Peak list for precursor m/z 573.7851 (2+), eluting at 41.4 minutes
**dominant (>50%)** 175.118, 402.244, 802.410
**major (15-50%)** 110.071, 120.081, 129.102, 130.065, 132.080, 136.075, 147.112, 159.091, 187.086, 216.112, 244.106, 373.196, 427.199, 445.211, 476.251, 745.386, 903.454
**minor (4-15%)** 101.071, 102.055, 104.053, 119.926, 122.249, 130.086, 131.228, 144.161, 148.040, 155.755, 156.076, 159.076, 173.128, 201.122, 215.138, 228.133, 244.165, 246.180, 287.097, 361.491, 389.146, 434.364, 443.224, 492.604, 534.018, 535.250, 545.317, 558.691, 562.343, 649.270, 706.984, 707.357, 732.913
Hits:
  GWTGPLC(cam)EVK | 99%
PTMs: carbamidomethylation on C7
Chemical formula: C51H79N13O15S
Calculated monoisotopic mass: 1145.5539 Da
Precursor mass error: +1.5 ppm
Protein: Fibropellin-1-like (LOC116299776, A0A6P8I8G8)
Position in protein: 438-447
Stretches of unproven order: G1-W2, P5-L6, C7-E8
What each peak is: Imm-E 102.055, y(1)-H2O 129.102, y(1)-NH3 130.086, y(1) 147.112, Imm-W 159.091, a(2) 216.112, b(2) 244.106, y(2) 246.180, y(6)²⁺ 373.196, internal-C(cam)EV 389.146, y(8)-H2O²⁺ 443.224, y(4) 535.250, y(6) 745.386, y(7) 802.410, y(8) 903.454

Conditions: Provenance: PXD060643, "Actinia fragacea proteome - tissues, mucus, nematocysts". The analysed material came from Actinia fragacea. Sample details: extract: SDT buffer protein extract, trypsin digest. Enzymatic digestion was performed using trypsin. The instrument in this experiment was Q Exactive HF.